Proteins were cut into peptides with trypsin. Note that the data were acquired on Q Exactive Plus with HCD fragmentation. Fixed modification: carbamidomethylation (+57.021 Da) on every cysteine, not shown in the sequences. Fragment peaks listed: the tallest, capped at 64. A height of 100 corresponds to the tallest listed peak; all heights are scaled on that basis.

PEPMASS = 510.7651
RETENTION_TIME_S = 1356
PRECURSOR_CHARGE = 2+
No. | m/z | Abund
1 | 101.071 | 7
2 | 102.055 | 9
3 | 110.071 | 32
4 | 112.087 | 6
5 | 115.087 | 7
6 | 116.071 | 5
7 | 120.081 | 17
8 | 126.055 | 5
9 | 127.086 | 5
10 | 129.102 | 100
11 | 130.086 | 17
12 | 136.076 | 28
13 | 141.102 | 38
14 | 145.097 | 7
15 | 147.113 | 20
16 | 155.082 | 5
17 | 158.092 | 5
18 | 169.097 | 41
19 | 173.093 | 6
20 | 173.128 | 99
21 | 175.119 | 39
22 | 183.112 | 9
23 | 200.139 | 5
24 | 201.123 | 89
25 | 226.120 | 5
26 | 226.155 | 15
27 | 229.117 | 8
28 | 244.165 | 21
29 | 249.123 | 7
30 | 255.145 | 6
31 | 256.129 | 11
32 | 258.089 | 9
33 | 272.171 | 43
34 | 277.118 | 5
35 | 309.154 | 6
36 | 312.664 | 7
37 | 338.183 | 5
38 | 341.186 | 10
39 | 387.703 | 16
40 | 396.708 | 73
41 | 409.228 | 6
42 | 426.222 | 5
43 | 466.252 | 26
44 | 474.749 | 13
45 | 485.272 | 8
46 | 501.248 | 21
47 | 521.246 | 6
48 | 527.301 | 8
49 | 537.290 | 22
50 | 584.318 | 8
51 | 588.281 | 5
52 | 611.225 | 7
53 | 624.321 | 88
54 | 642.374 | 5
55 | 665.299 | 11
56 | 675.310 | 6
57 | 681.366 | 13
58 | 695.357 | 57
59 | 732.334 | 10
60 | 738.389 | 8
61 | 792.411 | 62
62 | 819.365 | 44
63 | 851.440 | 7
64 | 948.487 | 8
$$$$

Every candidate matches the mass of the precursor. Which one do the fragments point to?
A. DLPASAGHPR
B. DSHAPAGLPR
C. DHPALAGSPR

A - DLPASAGHPR. Matched b and y fragment ions: 11 for A, 2 for B and 2 for C.

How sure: 99%
Fragment annotation:
| m/z | ion |
|---|---|
| 175.119 | y1 |
| 272.171 | y2 |
| 409.228 | y3 |
| 466.252 | y4 |
| 537.290 | y5 |
| 624.321 | y6 |
| 312.664 | y6 2+ |
| 695.357 | y7 |
| 792.411 | y8 |
| 396.708 | y8 2+ |
| 229.117 | b2 |
| 158.092 | y1-NH3 |
| 255.145 | y2-NH3 |
| 387.703 | y8-H2O 2+ |
| 201.123 | a2 |
| 141.102 | PA-CO internal |
| 169.097 | PA internal |
| 256.129 | PAS internal |
| 521.246 | PASAGH internal |
| 110.071 | H immonium |
| 112.087 | R-NH3 immonium |
Likely also present: SLSGSSPCPK, charge 2, m/z 510.25; its peaks: y1 147.113, y2 244.165, y4 501.248, y5 588.281, y6 675.310, y7 732.334, y8 819.365